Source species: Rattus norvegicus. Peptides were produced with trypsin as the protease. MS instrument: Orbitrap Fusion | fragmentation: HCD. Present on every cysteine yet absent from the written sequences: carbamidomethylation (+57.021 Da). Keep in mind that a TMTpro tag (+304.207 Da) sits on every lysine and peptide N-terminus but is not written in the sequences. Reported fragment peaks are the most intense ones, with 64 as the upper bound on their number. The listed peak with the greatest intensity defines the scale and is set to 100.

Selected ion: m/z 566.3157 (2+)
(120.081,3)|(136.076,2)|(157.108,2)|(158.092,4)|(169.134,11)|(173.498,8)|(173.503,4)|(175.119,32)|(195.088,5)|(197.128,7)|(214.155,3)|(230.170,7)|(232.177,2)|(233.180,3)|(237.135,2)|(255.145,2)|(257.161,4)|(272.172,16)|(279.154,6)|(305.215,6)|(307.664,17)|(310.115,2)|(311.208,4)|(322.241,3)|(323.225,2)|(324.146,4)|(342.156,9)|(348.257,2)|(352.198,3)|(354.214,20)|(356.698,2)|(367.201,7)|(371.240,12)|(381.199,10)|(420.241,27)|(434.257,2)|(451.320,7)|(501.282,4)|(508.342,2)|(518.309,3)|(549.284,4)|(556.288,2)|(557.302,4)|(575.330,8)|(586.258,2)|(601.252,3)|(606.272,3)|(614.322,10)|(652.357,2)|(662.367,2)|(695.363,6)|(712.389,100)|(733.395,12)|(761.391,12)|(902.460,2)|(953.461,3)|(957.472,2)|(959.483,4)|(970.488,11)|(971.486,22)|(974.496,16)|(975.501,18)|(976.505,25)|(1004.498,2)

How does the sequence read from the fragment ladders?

In neutral form, the 2+ precursor at m/z 566.3157 has a mass of 1130.617 Da.

Here is the y series, read from the C-terminus and starting from water plus a proton (19.018):
y1 175.119: +156.101 = R
y3 371.240: +196.121 = possibly P + V (order not shown)
y4 518.309: +147.069 = F
y5 575.330: +57.021 = G
y6 712.389: +137.059 = H
From: last y ion; to: whole peptide (MH+); difference: 419.24 = D with the terminal +304.21

b-ion ladder, read starting at the N-terminus, from a single proton (1.007):
b1 420.241: +419.234 = D with the terminal +304.21
b2 557.302: +137.061 = H
b3 614.322: +57.020 = G
b4 761.391: +147.069 = F
Step from the final b ion to the whole peptide (MH+ - H2O): 352.22 = a gap, not read here

So far the sequence reads DHGF<196.121>R, with masses in place of the unread parts.

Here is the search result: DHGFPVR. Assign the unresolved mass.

PV accounts for the 196.121 gap (calc. 196.121).
Its calculated mass is 1130.616 Da, and the precursor gives 1130.617.

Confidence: 0.95
Peak annotations: 175.119 = y1 +R; 371.240 = y3 +PV; 518.309 = y4 +F; 575.330 = y5 +G; 712.389 = y6 +H; 356.698 = y6^2; 420.241 = b1 +D; 557.302 = b2 +H; 614.322 = b3 +G; 761.391 = b4 +F; 381.199 = b4^2; 157.108 = y1-18; 158.092 = y1-17; 257.161 = y2-17; 354.214 = y3-17; 501.282 = y4-17; 695.363 = y6-17; 733.395 = a4; 169.134 = int(PV-28); 195.088 = int(HG); 197.128 = int(PV); 342.156 = int(HGF); 120.081 = immonium F; 305.215 = cleaved tag